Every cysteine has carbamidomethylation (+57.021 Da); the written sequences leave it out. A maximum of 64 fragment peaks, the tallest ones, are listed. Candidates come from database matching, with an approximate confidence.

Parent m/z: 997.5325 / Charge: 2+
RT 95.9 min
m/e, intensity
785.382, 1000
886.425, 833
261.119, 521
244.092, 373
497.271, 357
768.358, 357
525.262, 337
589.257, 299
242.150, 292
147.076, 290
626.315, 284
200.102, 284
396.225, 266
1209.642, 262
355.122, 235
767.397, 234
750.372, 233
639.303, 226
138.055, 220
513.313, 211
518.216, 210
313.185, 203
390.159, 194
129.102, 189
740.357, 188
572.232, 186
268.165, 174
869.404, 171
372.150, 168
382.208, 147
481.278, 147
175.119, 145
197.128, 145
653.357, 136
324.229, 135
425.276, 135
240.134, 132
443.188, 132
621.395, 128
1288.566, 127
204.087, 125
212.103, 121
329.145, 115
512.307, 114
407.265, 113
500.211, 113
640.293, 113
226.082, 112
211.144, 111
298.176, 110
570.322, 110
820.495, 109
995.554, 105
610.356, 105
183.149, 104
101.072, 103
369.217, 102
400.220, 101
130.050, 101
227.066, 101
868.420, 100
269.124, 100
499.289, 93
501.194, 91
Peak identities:
147.08 → y1
261.12 → y2
390.16 → y3
518.22 → y4
589.26 → y5
785.38 → y7
886.43 → y8
1209.64 → y11
242.15 → b2
313.19 → b3
400.22 → b4
499.29 → b5
570.32 → b6
995.55 → b10
130.05 → y1-NH3
244.09 → y2-NH3
372.15 → y3-H2O
500.21 → y4-H2O
501.19 → y4-NH3
572.23 → y5-NH3
768.36 → y7-NH3
868.42 → y8-H2O
869.40 → y8-NH3
382.21 → b4-H2O
481.28 → b5-H2O
653.36 → b7-H2O
767.40 → b8-H2O
183.15 → int. PI-CO
197.13 → int. PV
200.10 → int. QA
211.14 → int. PI
212.10 → int. NP
268.17 → int. PVA
298.18 → int. TPV
324.23 → int. PII
329.15 → int. AQE
396.23 → int. PVAQ
425.28 → int. PIIT
443.19 → int. AQEN
525.26 → int. PVAQE
621.40 → int. PIITPV
101.07 → Q immonium
Possible identities: {"IQASVATNPIITPVAQENQ": "99%"}
Mods: none; Chemical formula: C86H144N24O30; Share of listed intensity explained: 72%; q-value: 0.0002; Neutral mass: 1993.050 Da

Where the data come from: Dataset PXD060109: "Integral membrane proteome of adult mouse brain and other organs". Origin (species): Mus musculus. Sample conditions: genotype: wild type; material: intestine; extract: integral membrane fraction (carbonate-extracted); time: adult. Protease: trypsin.